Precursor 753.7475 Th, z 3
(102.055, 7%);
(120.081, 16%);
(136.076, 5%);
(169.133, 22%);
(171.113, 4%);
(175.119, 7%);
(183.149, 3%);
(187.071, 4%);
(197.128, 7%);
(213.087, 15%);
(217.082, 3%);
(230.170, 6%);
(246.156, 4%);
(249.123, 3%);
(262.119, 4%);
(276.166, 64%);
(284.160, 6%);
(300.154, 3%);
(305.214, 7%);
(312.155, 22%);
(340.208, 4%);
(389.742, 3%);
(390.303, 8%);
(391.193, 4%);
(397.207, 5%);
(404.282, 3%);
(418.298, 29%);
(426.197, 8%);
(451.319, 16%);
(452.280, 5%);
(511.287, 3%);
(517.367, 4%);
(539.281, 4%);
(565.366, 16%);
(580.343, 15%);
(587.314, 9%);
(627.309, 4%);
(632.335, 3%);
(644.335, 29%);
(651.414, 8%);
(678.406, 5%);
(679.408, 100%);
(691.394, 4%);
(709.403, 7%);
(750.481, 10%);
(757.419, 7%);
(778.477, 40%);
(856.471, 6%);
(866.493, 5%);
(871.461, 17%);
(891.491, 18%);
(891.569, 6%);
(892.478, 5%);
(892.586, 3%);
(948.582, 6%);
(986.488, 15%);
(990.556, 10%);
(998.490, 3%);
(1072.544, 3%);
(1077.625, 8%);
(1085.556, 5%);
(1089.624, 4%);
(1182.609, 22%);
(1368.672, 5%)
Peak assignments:
102.055 → immonium E
120.081 → immonium F
169.133 → int(PV-28)
171.113 → int(LG)
175.119 → y1
187.071 → int(GE)
197.128 → int(PV)
217.082 → int(DT)
262.119 → int(FN)
276.166 → y2
300.154 → int(LGE)
305.214 → whole tag
312.155 → int(PVD)
390.303 → a1
391.193 → y3
397.207 → int(LGEP)
418.298 → b1
426.197 → int(PVDN)
539.281 → int(PVDNL)
565.366 → b2
587.314 → y5
627.309 → y6-17
644.335 → y6
651.414 → a3
679.408 → b3
750.481 → a4
757.419 → y7
778.477 → b4
871.461 → y8
891.569 → b5
948.582 → b6
986.488 → y9
1077.625 → b7
1085.556 → y10
1182.609 → y11
1368.672 → y13
Proposed peptide: (tmtpro)-IFNVLGEPVDNLGPVDTR [99%]
Chemical formula: C95[13C]7H164N24[15N]2O31; Error: -1.1 ppm; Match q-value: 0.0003; Protein: ATP synthase subunit beta, chloroplastic (atpB, P19366); Location: 110-127; Organism: Arabidopsis thaliana; Neutral mass: 2258.221 Da

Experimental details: The biological material was derived from Arabidopsis thaliana. The sample: material: seedlings; medium: MS solid medium. The digesting enzyme was trypsin. Fragmentation: HCD; instrument: Q Exactive HF.